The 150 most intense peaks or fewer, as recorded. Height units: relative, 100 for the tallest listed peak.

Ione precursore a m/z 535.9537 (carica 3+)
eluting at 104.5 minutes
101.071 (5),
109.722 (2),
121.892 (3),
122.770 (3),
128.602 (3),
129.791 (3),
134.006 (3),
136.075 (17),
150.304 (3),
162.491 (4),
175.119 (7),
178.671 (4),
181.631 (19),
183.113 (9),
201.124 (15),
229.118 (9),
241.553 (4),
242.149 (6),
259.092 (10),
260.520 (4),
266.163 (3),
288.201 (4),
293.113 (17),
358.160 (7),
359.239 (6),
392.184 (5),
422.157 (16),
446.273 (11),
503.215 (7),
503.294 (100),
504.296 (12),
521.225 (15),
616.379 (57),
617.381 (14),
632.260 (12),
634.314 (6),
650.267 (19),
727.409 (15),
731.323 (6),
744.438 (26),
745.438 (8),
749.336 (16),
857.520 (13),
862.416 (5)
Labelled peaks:
175.119 → y1
288.201 → y2
359.239 → y3
446.273 → y4
503.294 → y5
616.379 → y6
744.438 → y7
857.520 → y8
229.118 → b2
392.184 → b3
521.225 → b4
650.267 → b5
749.336 → b6
862.416 → b7
727.409 → y7-NH3
503.215 → b4-H2O
632.260 → b5-H2O
731.323 → b6-H2O
201.124 → a2
242.149 → int. LQ
259.092 → int. EE
293.113 → int. YE
358.160 → int. EEV
422.157 → int. YEE
101.071 → Imm-Q
136.075 → Imm-Y
504.296 → y5 M+1
617.381 → y6 M+1
745.438 → y7 M+1
Possible identities:
1. EVYEEVLQIGSALR (99%)
Modified residues: none
Elemental formula: C71H116N18O24
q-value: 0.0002
Neutral mass: 1604.839 Da
Residues whose order the peaks leave open: E1-V2

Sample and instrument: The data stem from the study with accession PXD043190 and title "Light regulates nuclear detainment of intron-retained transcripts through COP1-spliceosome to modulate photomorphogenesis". Organism of origin: Arabidopsis thaliana. Sample conditions: genotype: DCS3 overexpression (HA tag); treatment: immunoprecipitation bait DCS3 (HA tag). Peptides were generated by digestion with trypsin. MS2 spectra: HCD, acquired on Orbitrap Fusion.